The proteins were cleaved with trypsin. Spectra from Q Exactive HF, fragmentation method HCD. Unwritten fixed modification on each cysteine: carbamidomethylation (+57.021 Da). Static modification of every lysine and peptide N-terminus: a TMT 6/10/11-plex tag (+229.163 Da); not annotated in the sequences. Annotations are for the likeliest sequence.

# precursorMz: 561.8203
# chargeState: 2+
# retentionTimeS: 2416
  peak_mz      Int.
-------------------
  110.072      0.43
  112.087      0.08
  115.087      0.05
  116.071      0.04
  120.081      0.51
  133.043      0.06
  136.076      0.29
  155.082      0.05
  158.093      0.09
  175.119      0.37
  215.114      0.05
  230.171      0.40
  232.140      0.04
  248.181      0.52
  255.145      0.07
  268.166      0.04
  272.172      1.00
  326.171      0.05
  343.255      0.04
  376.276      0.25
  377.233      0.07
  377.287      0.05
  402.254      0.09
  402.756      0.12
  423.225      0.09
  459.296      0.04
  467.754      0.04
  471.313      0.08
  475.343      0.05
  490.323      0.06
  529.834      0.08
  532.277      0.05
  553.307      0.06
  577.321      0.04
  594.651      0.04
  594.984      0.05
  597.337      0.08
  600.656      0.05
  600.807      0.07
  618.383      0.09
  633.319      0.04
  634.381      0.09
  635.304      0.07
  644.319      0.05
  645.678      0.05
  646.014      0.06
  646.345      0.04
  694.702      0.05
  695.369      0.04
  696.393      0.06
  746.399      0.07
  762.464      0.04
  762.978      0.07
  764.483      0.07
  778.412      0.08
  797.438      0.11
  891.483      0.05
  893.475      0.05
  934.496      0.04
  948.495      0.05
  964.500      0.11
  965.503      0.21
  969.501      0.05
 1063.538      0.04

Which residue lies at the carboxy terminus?
The residue is arginine (R).

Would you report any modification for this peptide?
No modifications to list.

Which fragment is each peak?
| m/z | ion |
|---|---|
| 175.119 | y1 |
| 232.140 | y2 |
| 633.319 | y5 |
| 746.399 | y6 |
| 490.323 | b2 |
| 618.383 | b3 |
| 778.412 | b4 |
| 158.093 | y1-NH3 |
| 215.114 | y2-NH3 |
| 553.307 | precursor-NH3++ |
| 112.087 | imm. R-NH3 |
| 120.081 | imm. F |
| 133.043 | imm. C(cam) |
| 230.171 | intact tag |

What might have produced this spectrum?
FLQCLGR, probability 0.99